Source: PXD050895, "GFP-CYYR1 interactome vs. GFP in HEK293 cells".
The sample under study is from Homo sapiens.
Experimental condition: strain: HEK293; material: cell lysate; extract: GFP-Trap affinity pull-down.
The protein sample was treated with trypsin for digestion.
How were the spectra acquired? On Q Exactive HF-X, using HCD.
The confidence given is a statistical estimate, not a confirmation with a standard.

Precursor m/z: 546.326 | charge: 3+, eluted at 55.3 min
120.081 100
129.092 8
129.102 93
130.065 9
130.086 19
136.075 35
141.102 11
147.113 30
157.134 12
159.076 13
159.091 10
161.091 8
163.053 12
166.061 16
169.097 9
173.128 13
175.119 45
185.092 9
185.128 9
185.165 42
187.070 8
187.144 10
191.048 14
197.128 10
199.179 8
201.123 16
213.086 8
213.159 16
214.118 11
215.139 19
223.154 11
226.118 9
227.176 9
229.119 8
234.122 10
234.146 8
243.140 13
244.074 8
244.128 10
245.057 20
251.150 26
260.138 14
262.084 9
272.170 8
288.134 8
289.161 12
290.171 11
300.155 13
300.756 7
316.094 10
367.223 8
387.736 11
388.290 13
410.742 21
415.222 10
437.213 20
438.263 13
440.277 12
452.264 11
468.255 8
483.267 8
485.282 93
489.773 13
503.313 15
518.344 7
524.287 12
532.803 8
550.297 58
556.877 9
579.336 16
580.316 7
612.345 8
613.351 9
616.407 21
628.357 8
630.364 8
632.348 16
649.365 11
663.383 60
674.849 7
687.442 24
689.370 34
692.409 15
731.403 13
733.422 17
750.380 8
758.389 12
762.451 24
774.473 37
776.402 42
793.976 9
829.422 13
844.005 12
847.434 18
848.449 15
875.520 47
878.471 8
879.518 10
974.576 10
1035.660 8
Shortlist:
  IHGEILVTSAIDKLK (99%)
Chemical formula: C74H129N19O22 | Theoretical neutral mass: 1635.9560 Da | Matched intensity: 31% | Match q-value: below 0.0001 | From protein: Threonine--tRNA ligase 2, cytoplasmic (TARS3, A2RTX5) | Species: Homo sapiens | Neutral mass: 1635.956 Da
Explained peaks: y1-H2O (129.10), b6 (663.38), b5 (550.30), y8 (875.52), y7 (774.47), y1 (147.11), b2 (251.15), b7 (762.45), y6 (687.44), y5 (616.41), b4 (437.21), y1-NH3 (130.09), y4 (503.31), y3 (388.29), int GEI (300.16), y8^2 (438.26), a2 (223.15), y7^2 (387.74), y9 (974.58)